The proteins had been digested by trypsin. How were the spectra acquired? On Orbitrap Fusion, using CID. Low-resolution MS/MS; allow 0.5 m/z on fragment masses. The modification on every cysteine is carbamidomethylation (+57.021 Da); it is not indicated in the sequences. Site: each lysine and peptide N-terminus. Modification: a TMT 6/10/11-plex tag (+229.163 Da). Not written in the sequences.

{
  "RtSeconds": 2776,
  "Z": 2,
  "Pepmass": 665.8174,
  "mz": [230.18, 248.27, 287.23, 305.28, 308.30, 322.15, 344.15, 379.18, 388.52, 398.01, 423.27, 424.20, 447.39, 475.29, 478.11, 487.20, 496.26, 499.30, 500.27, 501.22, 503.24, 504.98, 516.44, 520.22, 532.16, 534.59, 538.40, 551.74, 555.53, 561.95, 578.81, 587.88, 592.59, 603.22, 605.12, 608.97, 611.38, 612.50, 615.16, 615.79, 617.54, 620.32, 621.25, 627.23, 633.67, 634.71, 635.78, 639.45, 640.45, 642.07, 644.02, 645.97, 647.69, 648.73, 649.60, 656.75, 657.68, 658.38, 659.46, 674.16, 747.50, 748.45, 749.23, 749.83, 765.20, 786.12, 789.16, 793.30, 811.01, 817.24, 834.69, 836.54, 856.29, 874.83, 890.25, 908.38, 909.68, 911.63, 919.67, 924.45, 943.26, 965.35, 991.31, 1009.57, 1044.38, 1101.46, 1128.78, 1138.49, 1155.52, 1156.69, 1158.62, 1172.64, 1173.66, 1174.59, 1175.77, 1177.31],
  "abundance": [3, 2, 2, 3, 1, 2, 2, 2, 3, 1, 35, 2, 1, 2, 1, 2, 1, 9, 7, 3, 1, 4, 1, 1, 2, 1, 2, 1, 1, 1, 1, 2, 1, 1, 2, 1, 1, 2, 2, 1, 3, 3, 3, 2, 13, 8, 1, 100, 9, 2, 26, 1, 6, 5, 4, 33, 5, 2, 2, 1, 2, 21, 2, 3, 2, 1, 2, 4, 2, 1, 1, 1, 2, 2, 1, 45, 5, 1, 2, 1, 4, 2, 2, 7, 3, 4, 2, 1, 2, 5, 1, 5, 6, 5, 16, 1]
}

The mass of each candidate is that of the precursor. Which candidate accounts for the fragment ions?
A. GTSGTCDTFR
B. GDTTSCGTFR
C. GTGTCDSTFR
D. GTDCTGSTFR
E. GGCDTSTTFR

Candidate A, GTSGTCDTFR. b and y ions matched to peaks: 15 for A, 9 for B, 9 for C, 10 for D and 9 for E.

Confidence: near certain, 99%
Annotation: 305.28 y2-NH3+; 322.15 y2+; 423.27 y3+; 424.20 y3+ iso1; 633.67 b5+; 656.75 p-H2O++; 793.30 b6+; 908.38 b7+; 1009.57 b8+; 1044.38 y9+; 1156.69 b9+